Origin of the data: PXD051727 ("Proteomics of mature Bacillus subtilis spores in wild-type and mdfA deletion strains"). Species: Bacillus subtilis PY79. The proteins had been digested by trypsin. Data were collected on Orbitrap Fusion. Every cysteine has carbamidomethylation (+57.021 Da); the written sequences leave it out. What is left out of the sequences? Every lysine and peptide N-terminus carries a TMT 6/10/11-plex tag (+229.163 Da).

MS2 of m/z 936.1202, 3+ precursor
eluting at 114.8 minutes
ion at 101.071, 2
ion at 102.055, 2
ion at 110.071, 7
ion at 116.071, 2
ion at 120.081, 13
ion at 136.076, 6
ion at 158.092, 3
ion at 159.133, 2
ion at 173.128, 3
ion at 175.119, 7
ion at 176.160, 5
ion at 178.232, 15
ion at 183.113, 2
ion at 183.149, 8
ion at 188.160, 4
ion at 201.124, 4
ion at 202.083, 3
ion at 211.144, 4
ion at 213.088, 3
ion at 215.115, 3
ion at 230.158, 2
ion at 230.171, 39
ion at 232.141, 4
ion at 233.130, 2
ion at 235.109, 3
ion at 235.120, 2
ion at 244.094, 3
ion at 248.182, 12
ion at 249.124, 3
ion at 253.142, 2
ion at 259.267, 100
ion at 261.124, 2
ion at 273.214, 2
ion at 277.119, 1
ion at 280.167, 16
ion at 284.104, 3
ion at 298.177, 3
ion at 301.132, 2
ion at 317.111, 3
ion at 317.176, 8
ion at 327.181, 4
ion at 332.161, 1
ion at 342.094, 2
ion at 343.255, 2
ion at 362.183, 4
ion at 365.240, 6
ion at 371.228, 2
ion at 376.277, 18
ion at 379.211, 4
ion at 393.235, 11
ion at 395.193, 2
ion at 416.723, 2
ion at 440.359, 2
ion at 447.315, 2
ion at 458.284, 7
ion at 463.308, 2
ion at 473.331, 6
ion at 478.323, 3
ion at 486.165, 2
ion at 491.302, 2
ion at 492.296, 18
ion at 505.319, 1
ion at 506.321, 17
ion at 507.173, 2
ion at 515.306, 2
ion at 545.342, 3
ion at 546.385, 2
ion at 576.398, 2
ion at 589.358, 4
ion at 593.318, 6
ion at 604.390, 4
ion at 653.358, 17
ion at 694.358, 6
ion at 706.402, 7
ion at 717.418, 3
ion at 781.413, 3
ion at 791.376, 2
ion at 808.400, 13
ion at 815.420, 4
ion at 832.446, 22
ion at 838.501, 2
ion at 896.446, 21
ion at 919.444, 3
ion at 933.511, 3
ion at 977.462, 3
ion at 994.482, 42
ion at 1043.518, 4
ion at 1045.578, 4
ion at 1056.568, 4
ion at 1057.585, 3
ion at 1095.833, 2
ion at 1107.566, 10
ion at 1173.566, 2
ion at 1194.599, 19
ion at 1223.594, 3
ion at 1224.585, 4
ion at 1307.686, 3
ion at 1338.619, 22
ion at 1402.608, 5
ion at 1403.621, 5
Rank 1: YLM[Oxidation]QDFEDDPLSIWNSDIFGR - high
Chemical formula: C124[13C]4H185N28[15N]O40S; Calculated mass: 2805.3159 Da; Share of listed intensity explained: 53%; Backbone bonds with an ion: 17 of 20; Protein match: Stage IV sporulation protein A (spoIVA, P35149); Residues: 427-447; Protein's organism: Bacillus subtilis
What each peak is: 175.119 y(1); 232.141 y(2); 379.211 y(3); 492.296 y(4); 694.358 y(6); 808.400 y(7); 994.482 y(8); 1107.566 y(9); 1194.599 y(10); 1307.686 y(11); 393.235 b(1); 506.321 b(2); 653.358 b(3); 781.413 b(4); 896.446 b(5); 1043.518 b(6); 1402.608 b(9); 158.092 y(1)-NH3; 215.115 y(2)-NH3; 362.183 y(3)-NH3; 791.376 y(7)-NH3; 977.462 y(8)-NH3; 589.358 b(3)-CH4SO; 717.418 b(4)-CH4SO; 832.446 b(5)-CH4SO; 1223.594 b(8)-CH4SO; 1338.619 b(9)-CH4SO; 365.240 a(1); 478.323 a(2); 280.167 int PLS-H2O; 298.177 int PLS; 317.111 int NSD; 507.173 int DFED; 101.071 Imm-Q; 102.055 Imm-E; 120.081 Imm-F; 136.076 Imm-Y; 230.171 cleaved tag; 1403.621 b(9) iso1